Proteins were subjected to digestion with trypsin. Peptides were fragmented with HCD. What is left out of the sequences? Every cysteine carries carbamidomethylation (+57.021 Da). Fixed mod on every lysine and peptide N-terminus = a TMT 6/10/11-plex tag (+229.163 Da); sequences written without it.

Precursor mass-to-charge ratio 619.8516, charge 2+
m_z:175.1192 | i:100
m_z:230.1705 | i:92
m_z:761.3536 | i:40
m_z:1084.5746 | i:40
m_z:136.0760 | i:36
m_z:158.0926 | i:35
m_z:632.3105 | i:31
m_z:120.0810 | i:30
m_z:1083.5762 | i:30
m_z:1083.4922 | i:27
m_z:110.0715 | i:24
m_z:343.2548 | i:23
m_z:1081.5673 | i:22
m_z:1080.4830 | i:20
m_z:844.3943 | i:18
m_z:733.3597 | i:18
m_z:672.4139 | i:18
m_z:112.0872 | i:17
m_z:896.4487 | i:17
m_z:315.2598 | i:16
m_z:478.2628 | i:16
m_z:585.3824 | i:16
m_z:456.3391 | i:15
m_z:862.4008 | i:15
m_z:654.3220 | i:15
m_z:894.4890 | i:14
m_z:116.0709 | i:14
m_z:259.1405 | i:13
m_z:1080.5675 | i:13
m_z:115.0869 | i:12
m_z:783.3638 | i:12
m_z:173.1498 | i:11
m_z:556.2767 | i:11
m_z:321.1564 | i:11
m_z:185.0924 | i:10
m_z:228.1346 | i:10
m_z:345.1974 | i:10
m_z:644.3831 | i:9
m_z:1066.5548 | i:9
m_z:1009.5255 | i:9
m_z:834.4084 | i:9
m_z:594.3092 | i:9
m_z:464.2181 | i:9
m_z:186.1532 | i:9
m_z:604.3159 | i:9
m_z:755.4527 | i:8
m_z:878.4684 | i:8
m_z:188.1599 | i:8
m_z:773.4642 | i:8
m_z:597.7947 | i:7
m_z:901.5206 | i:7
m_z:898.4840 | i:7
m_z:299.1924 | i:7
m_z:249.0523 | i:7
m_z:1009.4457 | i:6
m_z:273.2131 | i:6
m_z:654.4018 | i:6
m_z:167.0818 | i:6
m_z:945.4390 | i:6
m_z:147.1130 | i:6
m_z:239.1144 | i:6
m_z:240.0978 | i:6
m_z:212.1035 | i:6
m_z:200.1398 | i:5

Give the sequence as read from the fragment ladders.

Given a precursor m/z of 619.8516 and a charge of 2+, the neutral mass equals 1237.689 Da.

We read the y series from the C-terminus, starting from water plus a proton (19.018):
y1 175.1192: +156.1014 = R
y ion 654.3220: +479.2028 = residues not identified by this step
y ion 783.3638: +129.0418 = E
y ion 896.4487: +113.0849 = L/I
The last y ion falls 342.25 short of MH+, which corresponds to L/I with the terminal +229.16

b series | from N-terminus | start H+ (1.007):
b1 343.2548: +342.2475 = L/I with the terminal +229.16
b2 456.3391: +113.0843 = L/I
b3 585.3824: +129.0433 = E
b4 672.4139: +87.0315 = S
b5 773.4642: +101.0503 = T
b6 901.5206: +128.0564 = Q
From the final b ion to the full peptide (MH+, water subtracted): 319.16 = possibly R + Y

Joining the ladders at b 901.5206 and y 175.1192: 163.06 = Y

Answer: the peptide is LIESTQYR, with calculated mass 1237.687 Da. These steps cannot tell L from I.

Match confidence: confident, 99%
Identified fragments: y_1 at 175.1192, whole tag at 230.1705, Imm-Y at 136.0760, y_1-NH3 at 158.0926, b_1 at 343.2548, b_4 at 672.4139, Imm-R-NH3 at 112.0872, y_7 at 896.4487, a_1 at 315.2598, b_3 at 585.3824, b_2 at 456.3391, y_5 at 654.3220, y_6 at 783.3638, y_2-NH3 at 321.1564, b_5-H2O at 755.4527, b_5 at 773.4642, b_6 at 901.5206, b_4-H2O at 654.4018